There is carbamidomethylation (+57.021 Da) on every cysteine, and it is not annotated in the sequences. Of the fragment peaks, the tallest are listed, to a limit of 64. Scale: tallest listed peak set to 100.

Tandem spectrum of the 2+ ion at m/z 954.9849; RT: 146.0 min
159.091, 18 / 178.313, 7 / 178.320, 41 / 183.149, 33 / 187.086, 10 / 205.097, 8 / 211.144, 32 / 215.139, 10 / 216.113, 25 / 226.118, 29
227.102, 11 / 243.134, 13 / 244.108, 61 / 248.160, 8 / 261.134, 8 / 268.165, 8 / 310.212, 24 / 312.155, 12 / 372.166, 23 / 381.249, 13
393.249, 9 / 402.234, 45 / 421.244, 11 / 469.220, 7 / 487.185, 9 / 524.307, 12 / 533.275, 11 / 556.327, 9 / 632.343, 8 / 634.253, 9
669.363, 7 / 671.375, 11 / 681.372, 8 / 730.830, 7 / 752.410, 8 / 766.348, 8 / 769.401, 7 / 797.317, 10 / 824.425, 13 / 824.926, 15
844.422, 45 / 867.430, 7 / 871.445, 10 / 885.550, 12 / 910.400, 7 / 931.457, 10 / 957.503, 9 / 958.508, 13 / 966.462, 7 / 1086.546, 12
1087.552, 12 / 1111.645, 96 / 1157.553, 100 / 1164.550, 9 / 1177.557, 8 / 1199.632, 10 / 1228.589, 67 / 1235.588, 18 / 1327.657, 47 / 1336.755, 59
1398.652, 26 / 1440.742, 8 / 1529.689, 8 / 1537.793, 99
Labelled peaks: 248.160 is y2 +TK; 524.307 is y4 +YL; 671.375 is y5 +F; 931.457 is y7 +ME; 1157.553 is y9 +PE; 1228.589 is y10 +A; 1327.657 is y11 +V; 1440.742 is y12 +I; 1537.793 is y13 +P; 769.401 is y13(2+); 244.108 is b2 +GW; 372.166 is b3 +Q; 469.220 is b4 +P; 681.372 is b6 +IV; 752.410 is b7 +A; 824.425 is y14-H2O(2+); 216.113 is a2; 183.149 is int. PI-CO; 211.144 is int. PI; 215.139 is int. LT; 226.118 is int. QP; 227.102 is int. PE; 268.165 is int. VAP; 310.212 is int. PIV; 381.249 is int. PIVA; 487.185 is int. PEME; 634.253 is int. PEMEF; 797.317 is int. PEMEFY; 159.091 is W immonium; 824.926 is y14-H2O(2+) iso1
Likeliest peptide: GWQPIVAPEMEFYLTK - secure, 99%
Modifications: none
Elemental formula: C91H133N19O24S
Share of listed intensity explained: 56%
Bonds covered: 10 of 15

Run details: Sample conditions: organism: Homo sapiens; method: Orbitrap Fusion Lumos, trypsin digest, EThcD. Peptides were produced with trypsin as the protease. Fragmented by HCD.